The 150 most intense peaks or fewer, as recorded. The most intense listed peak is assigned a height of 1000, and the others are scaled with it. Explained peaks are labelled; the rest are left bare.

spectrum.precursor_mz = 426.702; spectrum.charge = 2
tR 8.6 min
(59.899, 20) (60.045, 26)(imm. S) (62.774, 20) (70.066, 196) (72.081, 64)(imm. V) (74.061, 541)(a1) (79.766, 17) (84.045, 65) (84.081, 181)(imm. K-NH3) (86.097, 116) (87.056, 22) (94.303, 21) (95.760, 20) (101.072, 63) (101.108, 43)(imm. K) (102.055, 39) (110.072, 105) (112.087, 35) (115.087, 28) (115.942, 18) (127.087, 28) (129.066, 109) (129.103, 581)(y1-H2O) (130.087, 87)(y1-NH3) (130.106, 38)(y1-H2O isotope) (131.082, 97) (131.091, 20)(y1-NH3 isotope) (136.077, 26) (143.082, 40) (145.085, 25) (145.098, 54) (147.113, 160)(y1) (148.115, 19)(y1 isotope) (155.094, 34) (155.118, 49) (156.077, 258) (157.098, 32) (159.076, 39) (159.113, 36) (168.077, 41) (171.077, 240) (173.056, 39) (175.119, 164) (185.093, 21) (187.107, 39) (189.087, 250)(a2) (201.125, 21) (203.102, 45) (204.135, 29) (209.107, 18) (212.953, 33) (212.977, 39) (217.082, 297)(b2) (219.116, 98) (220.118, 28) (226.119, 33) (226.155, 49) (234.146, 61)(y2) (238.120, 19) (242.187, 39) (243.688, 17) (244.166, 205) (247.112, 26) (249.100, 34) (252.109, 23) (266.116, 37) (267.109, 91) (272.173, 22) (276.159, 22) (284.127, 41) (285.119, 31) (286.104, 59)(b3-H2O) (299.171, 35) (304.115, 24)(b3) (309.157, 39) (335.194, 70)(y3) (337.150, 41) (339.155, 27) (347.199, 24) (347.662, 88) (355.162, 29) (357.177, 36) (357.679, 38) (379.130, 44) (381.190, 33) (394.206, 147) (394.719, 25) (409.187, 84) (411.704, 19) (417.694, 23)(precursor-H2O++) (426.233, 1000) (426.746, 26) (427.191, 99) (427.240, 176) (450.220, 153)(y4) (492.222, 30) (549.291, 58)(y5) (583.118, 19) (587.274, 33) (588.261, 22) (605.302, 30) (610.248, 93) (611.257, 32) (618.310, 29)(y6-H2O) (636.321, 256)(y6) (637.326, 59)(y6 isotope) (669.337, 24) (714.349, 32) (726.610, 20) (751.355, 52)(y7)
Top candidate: TDSVDTSK, probability 99%
Molecular formula: C33H57N9O17; Matched intensity: 36%; Bonds covered: 7 of 7; Observed mass: 851.389 Da; Order not fixed by the main ion series: none

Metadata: This sample is of Bos taurus origin. Sample details: strain: German Holstein; material: kidney cortex and medulla; medium: total mixed ration, 15% crude protein. Digestion was done with trypsin. The mass spectrometer was Q Exactive HF.